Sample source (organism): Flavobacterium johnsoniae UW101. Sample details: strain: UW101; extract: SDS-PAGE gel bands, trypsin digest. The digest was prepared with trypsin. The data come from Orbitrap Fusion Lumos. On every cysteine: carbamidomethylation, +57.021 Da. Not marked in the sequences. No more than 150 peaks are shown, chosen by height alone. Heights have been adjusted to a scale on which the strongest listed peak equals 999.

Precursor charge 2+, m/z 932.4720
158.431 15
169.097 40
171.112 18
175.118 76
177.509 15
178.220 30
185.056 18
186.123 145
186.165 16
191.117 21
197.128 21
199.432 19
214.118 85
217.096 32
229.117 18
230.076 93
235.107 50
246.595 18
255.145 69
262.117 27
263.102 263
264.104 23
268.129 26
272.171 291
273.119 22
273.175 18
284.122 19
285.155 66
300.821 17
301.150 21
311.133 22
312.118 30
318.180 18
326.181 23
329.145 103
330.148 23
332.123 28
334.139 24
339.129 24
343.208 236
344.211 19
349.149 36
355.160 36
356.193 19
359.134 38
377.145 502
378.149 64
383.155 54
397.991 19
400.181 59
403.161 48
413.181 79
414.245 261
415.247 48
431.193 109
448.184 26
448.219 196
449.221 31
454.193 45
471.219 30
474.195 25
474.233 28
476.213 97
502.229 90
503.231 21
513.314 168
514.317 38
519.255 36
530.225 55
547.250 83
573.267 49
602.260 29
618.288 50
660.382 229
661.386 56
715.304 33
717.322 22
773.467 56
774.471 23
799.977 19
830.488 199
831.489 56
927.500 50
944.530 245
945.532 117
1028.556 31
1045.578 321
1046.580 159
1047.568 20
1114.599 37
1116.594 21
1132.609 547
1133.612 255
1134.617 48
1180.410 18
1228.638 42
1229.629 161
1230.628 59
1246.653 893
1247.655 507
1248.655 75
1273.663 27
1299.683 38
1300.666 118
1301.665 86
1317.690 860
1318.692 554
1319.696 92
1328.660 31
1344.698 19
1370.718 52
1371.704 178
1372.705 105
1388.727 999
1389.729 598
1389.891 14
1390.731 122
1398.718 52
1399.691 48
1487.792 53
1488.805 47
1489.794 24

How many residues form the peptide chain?
The peptide is 18 residues long.

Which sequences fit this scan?
FDNVAANSTNGLFVAAPR
Chance of being right: 99%

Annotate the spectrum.
1388.727 → y14
1246.653 → y12
1317.690 → y13
1389.729 → y14 13C
1318.692 → y13 13C
1132.609 → y11
1247.655 → y12 13C
377.145 → b3
1045.578 → y10
272.171 → y2
263.102 → b2
414.245 → y4
1133.612 → y11 13C
944.530 → y9
343.208 → y3
660.382 → y6
830.488 → y8
448.219 → a4
1371.704 → y14-17
513.314 → y5
1229.629 → y12-17
1046.580 → y10 13C
186.123 → internal-NV-28
1390.731 → y14 13C2
1300.666 → y13-17
945.532 → y9 13C
1372.705 → y14-17 13C
329.145 → internal-DNV
476.213 → b4
230.076 → internal-DN
1319.696 → y13 13C2
1301.665 → y13-17 13C
214.118 → internal-NV
547.250 → b5
175.118 → y1
1248.655 → y12 13C2
255.145 → y2-17
285.155 → internal-NVA
378.149 → b3 13C
1230.628 → y12-17 13C
400.181 → internal-DNVA
773.467 → y7
661.386 → y6 13C
831.489 → y8 13C
530.225 → b5-17
1487.792 → y15
1370.718 → y14-18
235.107 → a2
927.500 → y9-17
618.288 → b6
415.247 → y4 13C
1134.617 → y11 13C2
1488.805 → y15 13C
1228.638 → y12-18
169.097 → internal-AP
514.317 → y5 13C
359.134 → b3-18
1299.683 → y13-18
1114.599 → y11-18
349.149 → a3
519.255 → a5
715.304 → b7-17
1028.556 → y10-17
449.221 → a4 13C
774.471 → y7 13C
330.148 → internal-DNV 13C
326.181 → y3-17
264.104 → b2 13C
273.119 → internal-ANS
344.211 → y3 13C
356.193 → internal-NVAA
318.180 → internal-GLF
171.112 → internal-VA
273.175 → y2 13C

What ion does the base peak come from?
You are looking at y14 at m/z 1388.727, which corresponds to the last 14 residues (AANSTNGLFVAAPR), charge 1+.